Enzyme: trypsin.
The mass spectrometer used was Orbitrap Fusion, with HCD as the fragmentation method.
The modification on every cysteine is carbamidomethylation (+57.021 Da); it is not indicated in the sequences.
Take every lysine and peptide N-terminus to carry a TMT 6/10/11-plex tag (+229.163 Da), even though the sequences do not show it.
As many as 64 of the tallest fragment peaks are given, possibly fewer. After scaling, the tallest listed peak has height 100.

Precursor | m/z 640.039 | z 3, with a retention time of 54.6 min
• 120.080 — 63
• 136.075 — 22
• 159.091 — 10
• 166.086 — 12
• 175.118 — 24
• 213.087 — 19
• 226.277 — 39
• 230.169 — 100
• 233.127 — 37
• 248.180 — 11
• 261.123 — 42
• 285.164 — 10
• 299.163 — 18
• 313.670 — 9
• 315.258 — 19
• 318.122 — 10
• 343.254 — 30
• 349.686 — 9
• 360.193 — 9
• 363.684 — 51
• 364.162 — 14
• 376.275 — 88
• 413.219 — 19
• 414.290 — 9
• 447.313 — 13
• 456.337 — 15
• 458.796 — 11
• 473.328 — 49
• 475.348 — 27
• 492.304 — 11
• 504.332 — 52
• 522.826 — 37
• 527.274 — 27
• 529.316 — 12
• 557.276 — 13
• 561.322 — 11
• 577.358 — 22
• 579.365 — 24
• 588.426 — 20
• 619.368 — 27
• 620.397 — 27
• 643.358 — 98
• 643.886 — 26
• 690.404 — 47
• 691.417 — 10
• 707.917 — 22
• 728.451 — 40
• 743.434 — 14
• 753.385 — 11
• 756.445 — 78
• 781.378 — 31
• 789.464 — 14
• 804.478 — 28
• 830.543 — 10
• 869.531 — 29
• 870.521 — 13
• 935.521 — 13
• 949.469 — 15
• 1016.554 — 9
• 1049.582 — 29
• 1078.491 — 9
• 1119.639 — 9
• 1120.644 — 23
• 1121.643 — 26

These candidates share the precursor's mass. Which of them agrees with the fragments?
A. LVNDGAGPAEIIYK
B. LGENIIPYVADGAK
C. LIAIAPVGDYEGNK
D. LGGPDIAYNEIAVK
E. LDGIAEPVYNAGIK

Answer: B
Matched b and y ion counts: 2 for A, 12 for B, 3 for C, 4 for D and 2 for E.

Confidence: 99%
Ion assignments: 376.275 is y1, 447.313 is y2, 504.332 is y3, 619.368 is y4, 690.404 is y5, 789.464 is y6, 1049.582 is y8, 343.254 is b1, 529.316 is b3, 643.358 is b4, 756.445 is b5, 869.531 is b6, 315.258 is a1, 728.451 is a5, 360.193 is int(PYV), 136.075 is imm(Y), 230.169 is whole tag